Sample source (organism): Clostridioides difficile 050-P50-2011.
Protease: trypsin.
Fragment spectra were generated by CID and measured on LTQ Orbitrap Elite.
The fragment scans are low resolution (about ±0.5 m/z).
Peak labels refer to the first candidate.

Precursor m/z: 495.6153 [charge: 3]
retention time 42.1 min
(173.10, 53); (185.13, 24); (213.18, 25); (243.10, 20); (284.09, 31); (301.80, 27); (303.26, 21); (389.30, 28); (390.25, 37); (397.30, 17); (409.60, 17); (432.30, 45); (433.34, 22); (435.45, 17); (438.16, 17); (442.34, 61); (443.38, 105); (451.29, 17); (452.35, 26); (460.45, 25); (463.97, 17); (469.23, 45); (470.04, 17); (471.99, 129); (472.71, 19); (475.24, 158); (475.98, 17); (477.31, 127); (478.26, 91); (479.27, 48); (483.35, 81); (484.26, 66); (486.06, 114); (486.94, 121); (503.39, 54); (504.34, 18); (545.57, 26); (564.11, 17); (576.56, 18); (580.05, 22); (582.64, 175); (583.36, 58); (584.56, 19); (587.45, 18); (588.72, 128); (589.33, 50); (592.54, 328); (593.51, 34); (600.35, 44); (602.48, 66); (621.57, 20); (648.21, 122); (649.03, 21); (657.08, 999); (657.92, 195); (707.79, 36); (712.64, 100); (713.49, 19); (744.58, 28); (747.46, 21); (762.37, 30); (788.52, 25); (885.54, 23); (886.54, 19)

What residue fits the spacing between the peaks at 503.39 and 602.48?
Between the peaks lies a gap of 99.09, matching valine (V), for which the residue mass is 99.07.

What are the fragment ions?
y3 +GVK 303.26, y4 +S 390.25, y5 +I 503.39, y6 +V 602.48, y8 +GE 788.52, y9 +P 885.54, y9^2 443.38, y12^2 +GKI 592.54, y13^2 +E 657.08, y14^3 +T 471.99, b2 +AT 173.10, b6 600.35, b9^2 +PGE 442.34, b3-H2O 284.09, b5-H2O 469.23, y13-H2O^2 or y13-NH3^2 648.21, b5-H2O 13C 470.04, y5 13C 504.34

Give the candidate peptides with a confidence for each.
1. ATEGKIPGEVISGVK, probability 99%

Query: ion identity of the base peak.
The ion y13^2 gives the peak at m/z 657.08; it corresponds to the last 13 residues (EGKIPGEVISGVK), charge 2+.

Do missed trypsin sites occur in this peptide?
Yes, 1; the enzyme did not cut after K5.

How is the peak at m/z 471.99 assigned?
The ion y14^3 accounts for m/z 471.99: the last 14 residues (TEGKIPGEVISGVK), charge 3+.